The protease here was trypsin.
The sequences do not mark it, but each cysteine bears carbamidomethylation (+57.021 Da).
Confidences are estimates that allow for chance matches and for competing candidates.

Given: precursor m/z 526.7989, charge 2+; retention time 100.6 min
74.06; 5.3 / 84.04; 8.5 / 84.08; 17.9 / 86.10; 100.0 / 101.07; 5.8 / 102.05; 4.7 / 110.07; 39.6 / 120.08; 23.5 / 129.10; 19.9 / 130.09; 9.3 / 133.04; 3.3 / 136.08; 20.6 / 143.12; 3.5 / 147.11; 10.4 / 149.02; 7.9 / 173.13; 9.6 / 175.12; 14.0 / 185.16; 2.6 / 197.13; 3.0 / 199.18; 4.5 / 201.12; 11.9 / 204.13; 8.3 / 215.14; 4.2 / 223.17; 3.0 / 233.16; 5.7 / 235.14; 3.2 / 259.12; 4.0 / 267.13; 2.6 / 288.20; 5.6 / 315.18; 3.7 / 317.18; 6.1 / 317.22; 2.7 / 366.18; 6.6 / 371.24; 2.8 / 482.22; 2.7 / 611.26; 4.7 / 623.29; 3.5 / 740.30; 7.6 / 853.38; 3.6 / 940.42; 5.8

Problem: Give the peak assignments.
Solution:
| m/z | ion |
|---|---|
| 84.08 | immonium K-NH3 |
| 86.10 | immonium L/I |
| 110.07 | immonium H |
| 129.10 | y1-H2O |
| 130.09 | y1-NH3 |
| 147.11 | y1 |
| 201.12 | a2 |
| 204.13 | y2 |
| 317.22 | y3 |
| 366.18 | b3 |
| 623.29 | b5 |

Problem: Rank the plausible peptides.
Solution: DLHWALIGK
Confidence: almost certain